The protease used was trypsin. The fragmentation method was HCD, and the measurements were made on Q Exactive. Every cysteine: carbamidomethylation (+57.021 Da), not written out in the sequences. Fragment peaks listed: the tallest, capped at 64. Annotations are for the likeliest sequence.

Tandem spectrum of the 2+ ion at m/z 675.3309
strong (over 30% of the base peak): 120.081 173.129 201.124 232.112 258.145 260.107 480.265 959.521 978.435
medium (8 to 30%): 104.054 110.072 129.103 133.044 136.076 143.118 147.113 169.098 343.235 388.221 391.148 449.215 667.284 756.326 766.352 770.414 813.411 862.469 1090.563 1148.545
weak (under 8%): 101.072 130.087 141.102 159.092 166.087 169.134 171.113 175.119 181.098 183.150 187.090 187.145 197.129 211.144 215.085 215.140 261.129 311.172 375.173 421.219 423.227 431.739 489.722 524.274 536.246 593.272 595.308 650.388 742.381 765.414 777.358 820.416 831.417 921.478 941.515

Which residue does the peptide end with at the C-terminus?
K (lysine).

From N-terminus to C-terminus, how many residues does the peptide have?
It has 12 residues.

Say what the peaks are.
- y1, 147.113
- y6, 650.388
- y7, 765.414
- y8, 862.469
- y8²⁺, 431.739
- y9, 959.521
- y9²⁺, 480.265
- y10, 1090.563
- b2, 260.107
- b3, 391.148
- y1-H2O, 129.103
- y1-NH3, 130.087
- y2-NH3, 201.124
- y8-NH3²⁺, 423.227
- y9-H2O, 941.515
- a1, 133.044
- a2, 232.112
- LT-CO internal, 187.145
- LT-H2O internal, 197.129
- LT internal, 215.140
- PPDLT internal, 524.274
- PPDLTA internal, 595.308
- immonium M, 104.054
- immonium F, 120.081

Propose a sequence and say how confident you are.
CVMPPDLTAFAK [confident, 99%]

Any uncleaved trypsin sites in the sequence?
Missed cleavages: none.